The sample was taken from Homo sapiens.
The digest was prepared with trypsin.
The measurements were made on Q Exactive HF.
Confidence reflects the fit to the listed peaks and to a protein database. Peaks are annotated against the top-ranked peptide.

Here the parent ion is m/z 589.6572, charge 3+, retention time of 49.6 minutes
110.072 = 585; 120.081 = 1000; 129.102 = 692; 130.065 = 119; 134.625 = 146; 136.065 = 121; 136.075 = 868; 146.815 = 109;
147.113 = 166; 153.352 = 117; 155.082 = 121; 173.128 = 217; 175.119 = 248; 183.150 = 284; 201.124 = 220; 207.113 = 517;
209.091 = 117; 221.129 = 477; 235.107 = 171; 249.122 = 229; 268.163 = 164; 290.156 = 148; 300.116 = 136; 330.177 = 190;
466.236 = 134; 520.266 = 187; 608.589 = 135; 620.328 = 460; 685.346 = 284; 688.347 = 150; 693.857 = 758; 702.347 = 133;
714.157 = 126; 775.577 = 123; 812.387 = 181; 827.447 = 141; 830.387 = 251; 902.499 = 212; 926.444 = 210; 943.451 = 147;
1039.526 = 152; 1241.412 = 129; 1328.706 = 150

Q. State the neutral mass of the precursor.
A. Mass (neutral) 1765.950 Da, computed as (m/z − 1.00728) × 3.

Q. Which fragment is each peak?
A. y1 +K 147.113; y7 926.444; y8 +L 1039.526; y8²⁺ 520.266; y10²⁺ +SL 620.328; y11²⁺ +F 693.857; y14²⁺ +GPL 827.447; b3 +LGP 268.163; y1-H2O 129.102; y11-NH3²⁺ 685.346; Imm-H 110.072; Imm-F 120.081

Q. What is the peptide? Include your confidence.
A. {"LGPLFSLLNENHREK": "99%"}

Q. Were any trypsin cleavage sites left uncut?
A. Uncut after R13; total 1.

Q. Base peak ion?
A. The signal at m/z 120.081 corresponds to Imm-F, namely the immonium ion of phenylalanine.

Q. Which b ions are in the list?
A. b3.

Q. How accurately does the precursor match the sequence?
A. The mass error is +1.3 ppm, as the calculated m/z is 589.6564.